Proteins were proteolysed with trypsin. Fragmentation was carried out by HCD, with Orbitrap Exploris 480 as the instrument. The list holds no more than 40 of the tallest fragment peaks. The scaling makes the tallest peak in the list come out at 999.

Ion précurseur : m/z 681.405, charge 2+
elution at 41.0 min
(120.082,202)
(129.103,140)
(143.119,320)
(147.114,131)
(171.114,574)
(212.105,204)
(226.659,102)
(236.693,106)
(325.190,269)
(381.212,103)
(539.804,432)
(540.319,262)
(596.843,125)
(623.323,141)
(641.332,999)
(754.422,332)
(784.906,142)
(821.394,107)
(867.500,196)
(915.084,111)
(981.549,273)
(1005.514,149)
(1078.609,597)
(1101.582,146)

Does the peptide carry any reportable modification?
The answer is no.

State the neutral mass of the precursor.
Subtract 1.00728 from the m/z and multiply the result by 2: 1360.795 Da.

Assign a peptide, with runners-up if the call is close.
AVLPNLLPYFSK
Estimated probability: 90%

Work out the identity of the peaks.
120.082 (imm. F); 129.103 (y1-H2O); 143.119 (a2); 147.114 (y1); 171.114 (b2); 212.105 (int PN); 325.190 (int LPN); 381.212 (y3); 539.804 (y9++); 623.323 (y5-H2O); 641.332 (y5); 754.422 (y6); 867.500 (y7); 981.549 (y8); 1078.609 (y9)